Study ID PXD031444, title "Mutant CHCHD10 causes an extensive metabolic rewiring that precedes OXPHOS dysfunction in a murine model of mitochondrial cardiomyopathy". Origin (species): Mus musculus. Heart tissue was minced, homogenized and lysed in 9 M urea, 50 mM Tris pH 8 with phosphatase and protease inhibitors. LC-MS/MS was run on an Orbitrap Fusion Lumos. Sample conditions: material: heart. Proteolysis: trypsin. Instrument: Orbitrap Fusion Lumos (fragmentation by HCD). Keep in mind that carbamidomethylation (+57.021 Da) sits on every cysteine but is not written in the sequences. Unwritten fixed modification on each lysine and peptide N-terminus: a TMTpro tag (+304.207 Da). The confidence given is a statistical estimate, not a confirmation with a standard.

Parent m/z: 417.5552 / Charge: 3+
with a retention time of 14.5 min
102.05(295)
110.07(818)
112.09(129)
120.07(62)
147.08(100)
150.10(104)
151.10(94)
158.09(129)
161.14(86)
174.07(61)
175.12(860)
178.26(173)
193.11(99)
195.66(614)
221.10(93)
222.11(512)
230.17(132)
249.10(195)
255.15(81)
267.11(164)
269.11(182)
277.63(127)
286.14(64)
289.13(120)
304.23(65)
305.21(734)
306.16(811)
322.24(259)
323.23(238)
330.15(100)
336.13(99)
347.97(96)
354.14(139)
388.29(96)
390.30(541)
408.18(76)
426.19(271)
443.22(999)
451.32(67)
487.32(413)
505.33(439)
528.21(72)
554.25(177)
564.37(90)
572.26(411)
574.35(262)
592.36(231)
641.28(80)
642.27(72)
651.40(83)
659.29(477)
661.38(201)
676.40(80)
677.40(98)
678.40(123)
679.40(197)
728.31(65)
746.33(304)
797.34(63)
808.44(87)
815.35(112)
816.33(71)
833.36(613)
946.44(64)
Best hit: ISSSEHMR, probability 99%
Mods: only the fixed ones
Calculated mass: 1249.6410 Da
Precursor error: +2.2 ppm
Explained intensity: 79%
Backbone bonds with an ion: 7 of 7
Source protein: Myomesin 2 (Myom2, Q14BI5)
Measured neutral mass: 1249.644 Da
Stretches of unproven order: none
Interpreted peaks: 175.12: y1 | 306.16: y2 | 443.22: y3 | 222.11: y3(2+) | 572.26: y4 | 659.29: y5 | 330.15: y5(2+) | 746.33: y6 | 833.36: y7 | 505.33: b2 | 592.36: b3 | 679.40: b4 | 808.44: b5 | 158.09: y1-NH3 | 289.13: y2-NH3 | 426.19: y3-NH3 | 554.25: y4-H2O | 277.63: y4-H2O(2+) | 641.28: y5-H2O | 642.27: y5-NH3 | 728.31: y6-H2O | 815.35: y7-H2O | 816.33: y7-NH3 | 408.18: y7-H2O(2+) | 487.32: b2-H2O | 574.35: b3-H2O | 661.38: b4-H2O | 390.30: a1 | 564.37: a3 | 651.40: a4 | 249.10: internal-EH-H2O | 267.11: internal-EH | 269.11: internal-HM | 336.13: internal-SEH-H2O | 354.14: internal-SEH | 102.05: immonium E | 110.07: immonium H | 112.09: immonium R-NH3 | 305.21: whole tag